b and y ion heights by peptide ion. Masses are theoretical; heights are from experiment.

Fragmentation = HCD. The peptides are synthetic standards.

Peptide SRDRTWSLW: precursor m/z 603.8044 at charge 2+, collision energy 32
205.097	100	y1
244.140	14	b2
258.138	8	b4²⁺
308.662	11	b5²⁺
318.181	35	y2
359.167	52	b3
401.701	12	b6²⁺
405.213	3	y3
445.217	45	b7²⁺
501.759	65	b8²⁺
515.268	10	b4
560.288	7	y8²⁺
616.316	3	b5
692.340	1	y5
802.395	2	b6
848.441	31	y6
889.427	2	b7
963.468	22	y7
1002.512	3	b8

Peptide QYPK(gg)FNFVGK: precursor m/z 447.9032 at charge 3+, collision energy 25
147.113	8	y1
204.134	39	y2
225.639	3	y4²⁺
282.661	2	y5²⁺
292.129	12	b2
303.203	29	y3
316.164	1	b4²⁺
356.195	3	y6²⁺
389.182	3	b3
450.271	40	y4
477.264	5	y7²⁺
520.253	1	b7²⁺
525.790	100	y8²⁺
564.314	42	y5
607.322	5	y9²⁺
711.382	23	y6
778.388	1	b5

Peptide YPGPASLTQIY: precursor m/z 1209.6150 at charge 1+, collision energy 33
182.081	15	y1
261.123	35	b2
318.145	34	b3
415.198	14	b4
423.224	8	y3
486.235	90	b5
524.271	8	y4
573.267	42	b6
686.351	74	b7
724.388	19	y6
787.398	40	b8
892.477	19	y8
915.457	100	b9
949.499	14	y9
1028.541	68	b10
1046.552	74	y10

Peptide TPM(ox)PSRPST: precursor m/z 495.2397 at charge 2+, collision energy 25
199.108	12	b2
304.150	4	y3
322.672	2	y6²⁺
346.143	5	b3
396.189	60	y7²⁺
435.711	5	b8²⁺
444.716	100	y8²⁺
460.251	2	y4
547.283	4	y5
644.336	84	y6
686.329	4	b6
791.372	25	y7
888.424	2	y8

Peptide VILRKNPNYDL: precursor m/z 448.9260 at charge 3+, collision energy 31
132.102	100	y1
213.160	40	b2
247.129	25	y2
362.745	12	b6²⁺
411.271	5	b7²⁺
468.293	36	b8²⁺
482.345	9	b4
510.267	6	y8²⁺
549.825	17	b9²⁺
566.809	23	y9²⁺
607.338	97	b10²⁺
610.440	11	b5
623.351	17	y10²⁺
724.483	49	b6
935.578	7	b8

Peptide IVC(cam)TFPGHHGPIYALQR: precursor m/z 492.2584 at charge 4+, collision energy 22
175.119	6	y1
208.634	7	y3²⁺
213.160	34	b2
244.153	10	y4²⁺
303.178	32	y2
325.685	19	y5²⁺
373.190	9	b3
416.262	63	y3
439.557	13	b12³⁺
449.242	19	y12³⁺
474.238	10	b4
487.299	82	y4
493.912	9	b13³⁺
498.265	6	y13³⁺
517.591	7	b14³⁺
527.793	4	y9²⁺
553.764	16	b10²⁺
585.291	100	y15³⁺
596.323	9	y10²⁺
602.290	9	b11²⁺
618.314	29	y16³⁺
621.307	4	b5
624.833	6	y11²⁺
650.362	43	y5
658.832	93	b12²⁺
673.360	65	y12²⁺
740.364	34	b13²⁺
746.894	21	y13²⁺
763.446	3	y6
775.882	18	b14²⁺
797.418	12	y14²⁺
917.520	1	y8

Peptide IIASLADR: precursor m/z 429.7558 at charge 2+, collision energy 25
175.119	3	y1
227.175	18	b2
298.213	3	b3
361.183	4	y3
373.214	1	y7²⁺
385.245	1	b4
474.267	4	y4
561.299	14	y5
632.336	100	y6
745.420	11	y7